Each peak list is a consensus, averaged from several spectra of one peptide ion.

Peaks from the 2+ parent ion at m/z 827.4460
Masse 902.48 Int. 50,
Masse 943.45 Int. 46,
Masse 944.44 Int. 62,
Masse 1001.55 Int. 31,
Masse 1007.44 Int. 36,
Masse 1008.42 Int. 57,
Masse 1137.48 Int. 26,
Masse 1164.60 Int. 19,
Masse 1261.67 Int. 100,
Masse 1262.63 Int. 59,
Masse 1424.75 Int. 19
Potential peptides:
  TQYPYVTGNSVIALK: very likely
Modified residues: none; Chemical formula: C76H120N18O23; Calculated mass: 1652.8774 Da; Intensity explained: 62%; Cleavages seen: 5 of 14
Assigned peaks: 1261.67 -> y12, 1262.63 -> y12 isotope, 902.48 -> y9, 1007.44 -> b9-NH3, 1001.55 -> y10, 1424.75 -> y13, 1164.60 -> y11

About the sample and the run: The sample was taken from Zea mays. Acquired with HCD fragmentation. MS2 resolution: low (0.5 m/z tolerance).